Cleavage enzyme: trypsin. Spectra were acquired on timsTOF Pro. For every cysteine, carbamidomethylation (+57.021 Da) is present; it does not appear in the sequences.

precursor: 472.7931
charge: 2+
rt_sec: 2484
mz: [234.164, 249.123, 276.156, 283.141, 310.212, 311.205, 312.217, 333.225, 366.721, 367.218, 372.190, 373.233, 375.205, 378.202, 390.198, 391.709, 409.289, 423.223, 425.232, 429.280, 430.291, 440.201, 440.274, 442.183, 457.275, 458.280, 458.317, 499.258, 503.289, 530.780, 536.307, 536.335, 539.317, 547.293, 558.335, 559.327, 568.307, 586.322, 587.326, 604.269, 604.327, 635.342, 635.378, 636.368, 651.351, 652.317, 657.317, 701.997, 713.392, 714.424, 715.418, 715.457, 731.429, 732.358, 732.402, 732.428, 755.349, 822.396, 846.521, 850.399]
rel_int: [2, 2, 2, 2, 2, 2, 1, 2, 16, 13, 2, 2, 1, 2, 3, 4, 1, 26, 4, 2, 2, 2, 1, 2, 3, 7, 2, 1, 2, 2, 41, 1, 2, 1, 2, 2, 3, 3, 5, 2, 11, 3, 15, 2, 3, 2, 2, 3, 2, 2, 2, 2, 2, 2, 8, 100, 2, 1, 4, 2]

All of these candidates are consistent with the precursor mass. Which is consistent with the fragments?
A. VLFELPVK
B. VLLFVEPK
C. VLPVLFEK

Best fit: C
Looking at matched b and y ions, we get 2 for A, 2 for B and 8 for C.

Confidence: 0.99
Identified fragments: 732.43 = y6; 536.31 = y4; 423.22 = y3; 366.72 = y6^2; 635.38 = y5; 586.32 = int. PVLFE; 310.21 = b3; 714.42 = y6-18; 276.16 = y2; 409.29 = b4